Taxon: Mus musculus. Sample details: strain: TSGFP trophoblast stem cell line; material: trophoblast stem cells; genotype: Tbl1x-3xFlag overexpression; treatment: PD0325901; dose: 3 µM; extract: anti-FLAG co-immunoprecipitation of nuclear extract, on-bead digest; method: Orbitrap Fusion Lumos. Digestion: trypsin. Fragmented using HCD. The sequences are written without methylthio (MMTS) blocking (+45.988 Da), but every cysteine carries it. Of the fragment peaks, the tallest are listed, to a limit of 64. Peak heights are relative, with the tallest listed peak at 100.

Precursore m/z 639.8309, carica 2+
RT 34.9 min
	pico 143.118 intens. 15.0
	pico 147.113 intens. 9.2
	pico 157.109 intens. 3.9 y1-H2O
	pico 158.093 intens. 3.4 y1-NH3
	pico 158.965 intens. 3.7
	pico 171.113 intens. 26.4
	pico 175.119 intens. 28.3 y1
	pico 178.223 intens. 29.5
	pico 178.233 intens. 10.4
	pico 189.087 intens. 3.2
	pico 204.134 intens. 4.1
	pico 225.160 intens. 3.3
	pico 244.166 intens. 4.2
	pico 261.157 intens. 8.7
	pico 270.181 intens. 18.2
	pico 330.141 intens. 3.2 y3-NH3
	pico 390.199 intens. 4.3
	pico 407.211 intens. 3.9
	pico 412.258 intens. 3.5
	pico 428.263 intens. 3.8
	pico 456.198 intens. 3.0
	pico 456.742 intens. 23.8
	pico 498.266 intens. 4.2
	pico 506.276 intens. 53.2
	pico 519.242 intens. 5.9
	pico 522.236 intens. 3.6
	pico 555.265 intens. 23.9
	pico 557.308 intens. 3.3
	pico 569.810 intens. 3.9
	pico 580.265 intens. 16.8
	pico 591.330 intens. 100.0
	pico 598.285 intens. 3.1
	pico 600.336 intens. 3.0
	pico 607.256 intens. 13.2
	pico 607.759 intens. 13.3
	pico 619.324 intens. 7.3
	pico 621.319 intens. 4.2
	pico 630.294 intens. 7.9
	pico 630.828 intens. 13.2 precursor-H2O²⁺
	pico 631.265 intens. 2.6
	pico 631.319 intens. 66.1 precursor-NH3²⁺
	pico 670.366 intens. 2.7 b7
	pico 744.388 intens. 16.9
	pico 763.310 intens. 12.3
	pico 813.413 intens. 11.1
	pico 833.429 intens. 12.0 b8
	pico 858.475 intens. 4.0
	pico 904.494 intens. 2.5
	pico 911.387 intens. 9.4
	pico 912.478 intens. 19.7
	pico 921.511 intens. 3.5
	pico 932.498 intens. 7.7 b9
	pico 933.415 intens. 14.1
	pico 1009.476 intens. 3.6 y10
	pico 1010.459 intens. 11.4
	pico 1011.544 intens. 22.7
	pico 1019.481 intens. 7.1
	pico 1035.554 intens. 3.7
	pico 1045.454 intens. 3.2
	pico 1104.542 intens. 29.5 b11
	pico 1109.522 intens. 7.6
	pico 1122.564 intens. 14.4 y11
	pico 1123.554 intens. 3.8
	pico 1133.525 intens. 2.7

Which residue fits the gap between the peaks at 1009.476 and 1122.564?
Measured gap 113.088 versus residue mass 113.084: a match to leucine or isoleucine (L/I).

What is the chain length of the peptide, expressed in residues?
A total of 12 residues.

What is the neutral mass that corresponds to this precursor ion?
Subtract 1.00728 from the m/z and multiply the result by 2: 1277.647 Da.

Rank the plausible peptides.
RIANSAGYVGDR
Estimated confidence: confident

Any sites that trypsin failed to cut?
Yes, 1; the enzyme did not cut after R1.

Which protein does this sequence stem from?
BCL-6 corepressor (Bcor, Q8CGN4), residues 970 to 981.